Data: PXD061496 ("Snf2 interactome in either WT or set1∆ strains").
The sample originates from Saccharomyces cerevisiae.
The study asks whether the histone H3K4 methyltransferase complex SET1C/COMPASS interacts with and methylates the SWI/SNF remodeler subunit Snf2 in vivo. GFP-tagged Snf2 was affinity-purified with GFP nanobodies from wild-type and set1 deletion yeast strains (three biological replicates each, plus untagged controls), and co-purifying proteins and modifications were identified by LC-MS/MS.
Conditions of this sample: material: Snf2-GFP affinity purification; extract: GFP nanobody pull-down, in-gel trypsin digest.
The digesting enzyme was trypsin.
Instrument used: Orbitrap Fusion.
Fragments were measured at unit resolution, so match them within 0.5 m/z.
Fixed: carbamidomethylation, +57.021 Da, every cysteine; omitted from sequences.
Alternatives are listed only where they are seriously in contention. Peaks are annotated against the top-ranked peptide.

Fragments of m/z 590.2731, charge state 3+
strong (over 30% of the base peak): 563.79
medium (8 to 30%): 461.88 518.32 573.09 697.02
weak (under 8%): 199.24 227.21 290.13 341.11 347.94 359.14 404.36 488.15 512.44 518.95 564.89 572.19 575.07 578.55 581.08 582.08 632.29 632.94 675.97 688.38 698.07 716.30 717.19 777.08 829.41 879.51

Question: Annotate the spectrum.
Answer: 290.13 y2 +DR; 404.36 y6 2+; 461.88 y7 2+ +D; 518.32 y8 2+ +L; 575.07 y9 2+ +I; 632.29 y10 2+ +D; 697.02 y11 2+ +E; 359.14 b3-H2O; 488.15 b4-H2O; 716.30 b6-H2O; 829.41 b7-H2O

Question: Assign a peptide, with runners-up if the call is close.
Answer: ESCEDILDLKEFDR
Chance of being right: 99%
Runners-up: none